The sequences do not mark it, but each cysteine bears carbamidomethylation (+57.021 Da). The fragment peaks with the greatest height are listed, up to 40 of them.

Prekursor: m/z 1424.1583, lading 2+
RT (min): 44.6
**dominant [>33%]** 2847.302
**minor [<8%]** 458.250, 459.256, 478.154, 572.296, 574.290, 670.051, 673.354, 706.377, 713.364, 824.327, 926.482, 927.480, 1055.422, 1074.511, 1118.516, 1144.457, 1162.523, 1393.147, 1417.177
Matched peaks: 458.250 (y(3)) | 572.296 (y(4)) | 673.354 (y(5)) | 713.364 (b(6)-H2O) | 926.482 (y(8)) | 1162.523 (b(11)-H2O) | 2847.302 (p)
Proposed peptide: LNLDQFAM[Oxidation]GSSNETSYFGPVTNPWR
Confidence: toss-up

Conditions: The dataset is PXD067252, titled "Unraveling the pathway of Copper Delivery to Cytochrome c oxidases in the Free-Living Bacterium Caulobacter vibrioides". The sample under study is from Caulobacter vibrioides NA1000. Washed cell pellets lysed by pressure disruption with 0.01% SDS; FASP with DTT/iodoacetamide and overnight trypsin digestion; nanoElute C18 25 cm nano-LC coupled to timsTOF Pro, DDA-PASEF, Mascot search. The sample: strain: NA1000; material: whole cells. The proteins were cleaved with trypsin. What were the spectra measured on? timsTOF Pro.